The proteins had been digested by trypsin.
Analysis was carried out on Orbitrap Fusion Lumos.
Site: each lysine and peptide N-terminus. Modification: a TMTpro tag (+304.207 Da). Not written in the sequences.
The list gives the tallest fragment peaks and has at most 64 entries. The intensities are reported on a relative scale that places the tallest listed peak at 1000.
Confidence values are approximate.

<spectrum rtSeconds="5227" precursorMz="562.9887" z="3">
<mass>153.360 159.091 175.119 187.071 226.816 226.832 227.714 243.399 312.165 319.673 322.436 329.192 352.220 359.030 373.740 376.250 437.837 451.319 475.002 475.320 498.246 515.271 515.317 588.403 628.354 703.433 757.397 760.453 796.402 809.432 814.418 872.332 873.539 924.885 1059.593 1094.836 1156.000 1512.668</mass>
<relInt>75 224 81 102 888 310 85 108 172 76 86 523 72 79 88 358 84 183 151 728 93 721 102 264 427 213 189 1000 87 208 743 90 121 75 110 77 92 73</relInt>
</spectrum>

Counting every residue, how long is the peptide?
The peptide is 13 residues long.

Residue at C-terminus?
R, arginine.

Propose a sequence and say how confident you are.
AVLDGLGEIWPGR
Confidence: 0.99

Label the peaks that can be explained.
159.091 [imm(W)], 175.119 [y1], 187.071 [internal GE], 312.165 [y3-NH3], 329.192 [y3], 376.250 [b1], 475.320 [b2], 498.246 [y4-NH3], 515.271 [y4], 588.403 [b3], 628.354 [y5], 703.433 [b4], 757.397 [y6], 760.453 [b5], 796.402 [y7-H2O], 814.418 [y7], 873.539 [b6], 1059.593 [b8]

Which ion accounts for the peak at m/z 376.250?
The peak at m/z 376.250 is the ion b1, which here means the first residue (A), charge 1+.